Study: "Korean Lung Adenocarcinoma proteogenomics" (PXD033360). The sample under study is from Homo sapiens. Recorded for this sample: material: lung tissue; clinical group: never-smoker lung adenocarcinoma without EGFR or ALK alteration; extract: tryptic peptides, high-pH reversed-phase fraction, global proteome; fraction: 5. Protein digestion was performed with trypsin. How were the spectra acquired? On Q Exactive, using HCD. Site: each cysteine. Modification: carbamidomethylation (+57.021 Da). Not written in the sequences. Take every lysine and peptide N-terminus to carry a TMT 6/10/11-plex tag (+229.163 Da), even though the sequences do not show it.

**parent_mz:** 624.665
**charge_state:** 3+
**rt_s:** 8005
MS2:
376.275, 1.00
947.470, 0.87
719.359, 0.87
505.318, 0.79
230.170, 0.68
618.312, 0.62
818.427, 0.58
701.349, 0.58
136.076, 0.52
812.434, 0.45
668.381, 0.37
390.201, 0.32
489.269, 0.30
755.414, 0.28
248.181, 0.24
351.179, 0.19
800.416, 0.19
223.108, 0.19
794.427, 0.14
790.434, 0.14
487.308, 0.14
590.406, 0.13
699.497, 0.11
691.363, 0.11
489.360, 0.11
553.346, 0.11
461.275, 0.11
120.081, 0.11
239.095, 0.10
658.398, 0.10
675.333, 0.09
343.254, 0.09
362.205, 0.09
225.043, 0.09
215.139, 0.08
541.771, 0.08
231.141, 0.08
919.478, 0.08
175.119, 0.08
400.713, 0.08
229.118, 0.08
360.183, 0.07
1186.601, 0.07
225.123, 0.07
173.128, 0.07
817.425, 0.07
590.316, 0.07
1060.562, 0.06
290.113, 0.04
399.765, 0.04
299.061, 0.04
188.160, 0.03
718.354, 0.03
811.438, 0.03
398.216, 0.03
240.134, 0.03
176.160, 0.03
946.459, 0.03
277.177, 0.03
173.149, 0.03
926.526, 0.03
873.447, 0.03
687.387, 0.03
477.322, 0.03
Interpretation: CVETVELGSYEK, probability 99%
Modifications: only the fixed ones | Calculated mass: 1870.9752 Da | Explained intensity: 77% | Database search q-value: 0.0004 | Neutral mass: 1870.973 Da | Residues whose order the peaks leave open: none
Peaks accounted for: 376.275 = y(1); 947.470 = b(6); 719.359 = b(4); 505.318 = y(2); 230.170 = intact tag; 618.312 = b(3); 818.427 = b(5); 701.349 = b(4)-H2O; 136.076 = imm Y; 812.434 = y(5); 668.381 = y(3); 390.201 = b(1); 489.269 = b(2); 755.414 = y(4); 800.416 = b(5)-H2O; 794.427 = y(5)-H2O; 790.434 = a(5); 487.308 = y(2)-H2O; 691.363 = a(4); 461.275 = a(2); 362.205 = a(1); 919.478 = a(6); 229.118 = int VE; 1186.601 = b(9)-H2O; 590.316 = a(3); 1060.562 = b(7)